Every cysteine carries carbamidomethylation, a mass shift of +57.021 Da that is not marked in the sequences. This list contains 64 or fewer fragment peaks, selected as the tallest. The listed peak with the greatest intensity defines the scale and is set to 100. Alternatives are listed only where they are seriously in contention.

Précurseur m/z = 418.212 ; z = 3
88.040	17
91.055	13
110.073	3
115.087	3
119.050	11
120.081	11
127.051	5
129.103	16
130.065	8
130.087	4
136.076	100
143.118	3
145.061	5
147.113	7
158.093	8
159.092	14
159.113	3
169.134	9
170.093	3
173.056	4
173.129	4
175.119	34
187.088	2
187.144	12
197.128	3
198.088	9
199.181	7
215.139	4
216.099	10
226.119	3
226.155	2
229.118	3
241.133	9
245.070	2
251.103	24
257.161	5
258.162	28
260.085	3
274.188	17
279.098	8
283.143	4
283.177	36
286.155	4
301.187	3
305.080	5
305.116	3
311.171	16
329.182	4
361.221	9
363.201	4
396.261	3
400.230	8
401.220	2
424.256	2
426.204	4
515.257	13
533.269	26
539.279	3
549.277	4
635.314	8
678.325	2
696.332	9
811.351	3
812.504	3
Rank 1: GGTIIDYDGSVR, very high, 99%
Modifications: none; Observed mass: 1251.614 Da
Matched peaks:
88.040	17 imm(D)
91.055	13 ?
110.073	3 ?
115.087	3 ?
119.050	11 ?
120.081	11 ?
127.051	5 internal GS-H2O
129.103	16 ?
130.065	8 ?
130.087	4 ?
136.076	100 imm(Y)
143.118	3 ?
145.061	5 internal GS
147.113	7 ?
158.093	8 y1-NH3
159.092	14 ?
159.113	3 ?
169.134	9 ?
170.093	3 ?
173.056	4 internal DG
173.129	4 ?
175.119	34 y1
187.088	2 ?
187.144	12 internal TI-CO
197.128	3 internal TI-H2O
198.088	9 b3-H2O
199.181	7 ?
215.139	4 internal TI
216.099	10 b3
226.119	3 ?
226.155	2 ?
229.118	3 internal ID
241.133	9 ?
245.070	2 ?
251.103	24 internal DY-CO
257.161	5 y2-NH3
258.162	28 ?
260.085	3 ?
274.188	17 y2
279.098	8 internal DY
283.143	4 ?
283.177	36 ?
286.155	4 ?
301.187	3 a4
305.080	5 ?
305.116	3 ?
311.171	16 b4-H2O
329.182	4 b4
361.221	9 y3
363.201	4 ?
396.261	3 ?
400.230	8 y4-H2O
401.220	2 y4-NH3
424.256	2 b5-H2O
426.204	4 ?
515.257	13 y5-H2O
533.269	26 y5
539.279	3 b6-H2O
549.277	4 ?
635.314	8 ?
678.325	2 y6-H2O
696.332	9 y6
811.351	3 y7
812.504	3 ?

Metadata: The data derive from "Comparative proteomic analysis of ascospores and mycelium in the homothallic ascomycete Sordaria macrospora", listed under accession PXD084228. The material is from Sordaria macrospora. Sample details: genotype: wild type; medium: SWG medium. Proteins were cut into peptides with trypsin. The mass spectrometer used was Q Exactive HF, with HCD as the fragmentation method.